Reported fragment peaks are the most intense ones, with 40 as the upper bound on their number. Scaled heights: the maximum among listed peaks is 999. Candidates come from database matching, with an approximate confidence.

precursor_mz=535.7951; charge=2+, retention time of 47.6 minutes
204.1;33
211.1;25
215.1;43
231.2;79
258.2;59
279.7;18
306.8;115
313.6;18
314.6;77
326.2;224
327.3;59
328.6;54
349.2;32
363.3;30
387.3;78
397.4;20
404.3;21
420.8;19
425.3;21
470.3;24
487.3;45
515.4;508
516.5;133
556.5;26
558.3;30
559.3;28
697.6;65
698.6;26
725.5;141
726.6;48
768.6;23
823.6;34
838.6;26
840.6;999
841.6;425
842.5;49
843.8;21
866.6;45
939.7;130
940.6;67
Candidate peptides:
1. RTEQPLDVL (almost certain)
Modifications: none
Chemical formula: C46H79N13O16
Monoisotopic mass: 1069.5768 Da
Precursor mass error: -1.1 ppm
Explained intensity: 74%
Bonds covered: 7 of 8
Measured neutral mass: 1069.576 Da
Termini: one end was not made by the enzyme
Residues the ladder does not order: R1-T2
Annotated peaks: y2 (231.2), b2 (258.2), b5++ (306.8), b3 (387.3), b4 (515.4), b4 iso1 (516.5), y5 (556.5), a6 (697.6), b6 (725.5), b6 iso1 (726.6), b7-NH3 (823.6), b7 (840.6), b7 iso1 (841.6), b8 (939.7), b8 iso1 (940.6)

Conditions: The sample is from Arabidopsis thaliana. Conditions of this sample: genotype: DCS4 overexpression (Flag tag); treatment: immunoprecipitation bait DCS4 (Flag tag). Digested with trypsin. Acquisition details: instrument Orbitrap Fusion, fragmentation HCD. The fragment scans are low resolution (about ±0.5 m/z).